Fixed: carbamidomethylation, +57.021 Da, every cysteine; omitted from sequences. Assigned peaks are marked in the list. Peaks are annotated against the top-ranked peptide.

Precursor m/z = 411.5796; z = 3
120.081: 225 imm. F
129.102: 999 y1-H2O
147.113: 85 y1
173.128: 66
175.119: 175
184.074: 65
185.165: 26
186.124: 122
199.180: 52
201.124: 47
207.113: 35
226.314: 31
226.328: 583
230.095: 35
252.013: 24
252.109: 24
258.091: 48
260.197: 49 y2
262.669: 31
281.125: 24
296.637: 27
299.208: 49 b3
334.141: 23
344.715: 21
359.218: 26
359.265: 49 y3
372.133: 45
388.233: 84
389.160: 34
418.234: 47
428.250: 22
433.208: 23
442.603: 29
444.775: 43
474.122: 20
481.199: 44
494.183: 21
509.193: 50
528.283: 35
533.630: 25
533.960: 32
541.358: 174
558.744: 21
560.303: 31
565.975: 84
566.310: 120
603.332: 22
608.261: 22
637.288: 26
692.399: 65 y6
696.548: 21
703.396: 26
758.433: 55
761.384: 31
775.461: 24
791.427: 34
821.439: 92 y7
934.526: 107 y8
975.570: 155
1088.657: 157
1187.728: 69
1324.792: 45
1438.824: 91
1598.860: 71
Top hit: IGKIEGFEVLK
Confidence in the match: probable, 90%
Precursor mass error: -0.5 ppm
Share of listed intensity explained: 34%
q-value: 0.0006
Neutral mass: 1231.717 Da
Order not fixed by the main ion series: I1-K3, G6-E8
Likely co-fragmented peptide: IIKPCNHVLSLSFPIRR [z=5] - 175.119 = y1; 541.358 = y4; 775.461 = y6; 975.570 = y8; 1088.657 = y9; 1187.728 = y10; 1324.792 = y11; 1438.824 = y12; 1598.860 = y13

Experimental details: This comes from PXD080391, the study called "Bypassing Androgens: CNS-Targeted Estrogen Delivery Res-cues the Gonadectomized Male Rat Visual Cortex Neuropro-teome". Sample from Rattus norvegicus. The sample: strain: Brown Norway; material: visual cortex; treatment: orchiectomy. Peptides were produced with trypsin as the protease. What were the spectra measured on? Orbitrap Exploris 480.